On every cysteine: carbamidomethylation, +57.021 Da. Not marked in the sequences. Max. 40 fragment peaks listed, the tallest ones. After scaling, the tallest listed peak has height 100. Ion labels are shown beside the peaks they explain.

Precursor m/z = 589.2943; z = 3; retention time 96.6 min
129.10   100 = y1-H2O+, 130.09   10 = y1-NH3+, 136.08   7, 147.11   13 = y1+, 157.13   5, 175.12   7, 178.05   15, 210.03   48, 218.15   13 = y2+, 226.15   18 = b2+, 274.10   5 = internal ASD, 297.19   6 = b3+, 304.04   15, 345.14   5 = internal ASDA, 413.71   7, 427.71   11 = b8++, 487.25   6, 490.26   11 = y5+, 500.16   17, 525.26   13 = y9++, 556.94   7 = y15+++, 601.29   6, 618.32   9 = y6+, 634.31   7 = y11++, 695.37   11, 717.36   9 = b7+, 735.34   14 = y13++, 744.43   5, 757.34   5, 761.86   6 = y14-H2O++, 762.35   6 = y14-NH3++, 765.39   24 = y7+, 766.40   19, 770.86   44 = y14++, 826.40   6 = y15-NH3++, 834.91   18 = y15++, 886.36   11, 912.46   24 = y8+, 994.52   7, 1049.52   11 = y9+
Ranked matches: {"PKASDAFHFFQSGQAK": 0.99}
Molecular formula: C81H116N22O23; Calculated monoisotopic mass: 1764.8584 Da; Precursor error: +1.5 ppm; Share of listed intensity explained: 67%; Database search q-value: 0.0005; Measured neutral mass: 1764.861 Da; Stretches of unproven order: S4-D5, A6-F7, S12-Q14

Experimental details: The study covers Homo sapiens and Mus musculus. Proteins were cut into peptides with trypsin. The instrument used was Q Exactive.